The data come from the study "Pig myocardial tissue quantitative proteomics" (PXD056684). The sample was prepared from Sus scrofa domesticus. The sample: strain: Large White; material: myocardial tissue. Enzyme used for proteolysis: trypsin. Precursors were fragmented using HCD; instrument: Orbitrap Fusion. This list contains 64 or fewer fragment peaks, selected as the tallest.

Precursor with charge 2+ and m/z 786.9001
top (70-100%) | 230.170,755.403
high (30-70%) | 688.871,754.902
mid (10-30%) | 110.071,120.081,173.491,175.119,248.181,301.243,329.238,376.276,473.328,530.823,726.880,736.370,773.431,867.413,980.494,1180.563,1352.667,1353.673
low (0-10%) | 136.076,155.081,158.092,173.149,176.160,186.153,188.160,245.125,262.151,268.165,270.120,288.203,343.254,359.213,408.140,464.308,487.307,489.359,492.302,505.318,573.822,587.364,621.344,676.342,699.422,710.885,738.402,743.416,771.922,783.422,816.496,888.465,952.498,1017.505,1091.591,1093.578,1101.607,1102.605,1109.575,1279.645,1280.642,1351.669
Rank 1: [TMT6plex]-VYEDMILAM[Oxidation]SR (0.99)
Elemental formula: C65[13C]4H114N15[15N]O21S2; Precursor mass error: -2.2 ppm; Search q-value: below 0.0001; Neutral mass: 1571.786 Da; Residues whose order the peaks leave open: A8-M9
Assignments:
| m/z | ion |
|---|---|
| 136.076 | imm(Y) |
| 158.092 | y1-NH3 |
| 175.119 | y1 |
| 230.170 | intact tag |
| 245.125 | y2-NH3 |
| 262.151 | y2 |
| 301.243 | a1 |
| 329.238 | b1 |
| 464.308 | a2 |
| 492.302 | b2 |
| 621.344 | b3 |
| 736.370 | b4 |
| 754.902 | parent-CH4SO²⁺ |
| 755.403 | parent-CH4SO²⁺ 13C |
| 773.431 | y7-CH4SO |
| 867.413 | b5 |
| 888.465 | y8-CH4SO |
| 952.498 | a6 |
| 980.494 | b6 |
| 1017.505 | y9-CH4SO |
| 1093.578 | b7 |
| 1180.563 | y10-CH4SO |